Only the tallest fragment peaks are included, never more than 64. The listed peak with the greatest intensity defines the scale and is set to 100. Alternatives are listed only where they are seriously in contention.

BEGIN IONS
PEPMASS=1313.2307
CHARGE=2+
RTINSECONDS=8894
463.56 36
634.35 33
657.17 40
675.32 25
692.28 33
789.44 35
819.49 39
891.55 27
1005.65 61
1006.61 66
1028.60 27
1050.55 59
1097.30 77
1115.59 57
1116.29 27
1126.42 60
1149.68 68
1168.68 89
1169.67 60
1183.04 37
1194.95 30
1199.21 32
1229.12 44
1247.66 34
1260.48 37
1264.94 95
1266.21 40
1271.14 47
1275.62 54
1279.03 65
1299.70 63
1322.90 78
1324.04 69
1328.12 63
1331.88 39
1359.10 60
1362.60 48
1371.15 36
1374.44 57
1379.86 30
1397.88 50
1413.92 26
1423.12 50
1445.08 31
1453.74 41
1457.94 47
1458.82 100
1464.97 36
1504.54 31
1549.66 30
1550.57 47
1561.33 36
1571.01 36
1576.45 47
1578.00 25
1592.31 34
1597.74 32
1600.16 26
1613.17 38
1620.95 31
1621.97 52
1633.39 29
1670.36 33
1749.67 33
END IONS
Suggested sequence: [TMT6plex]-LNYAQWYPIVVFLNPDSK[TMT6plex]
Estimated confidence: good, 90%
Next best: none close
Modified residues: a TMT 6/10/11-plex tag on the N-terminus and a TMT 6/10/11-plex tag on K18 | Formula: C121[13C]8H191N25[15N]2O31 | Calculated monoisotopic mass: 2624.4408 Da | Error: +2.3 ppm | Cleavages seen: 7 of 17 | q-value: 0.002 | Protein's organism: Homo sapiens | Measured neutral mass: 2624.447 Da
Identified fragments: b7 (1168.68), b6 (1005.65), b7 iso1 (1169.67), y11 (1457.94), b5 (819.49), y2 (463.56), y5 (789.44), y9 (1247.66), y12 (1620.95), y4 (675.32)

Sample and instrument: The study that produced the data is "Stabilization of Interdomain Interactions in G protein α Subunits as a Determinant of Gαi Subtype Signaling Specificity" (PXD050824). Organism: Homo sapiens. Proximity-labeling proteomics compared the interaction partners of the closely related G protein subunits Gαi1 and Gαi2 to explain why Gαi1 engages targets such as PDZ-RhoGEF more strongly. Labeled proteins were digested on bead, multiplexed with TMT 11-plex and fractionated, so each run mixes all conditions. The sample was digested using trypsin. Fragmentation by CID; spectra measured on Orbitrap Fusion. The fragment scans are low resolution (about ±0.5 m/z).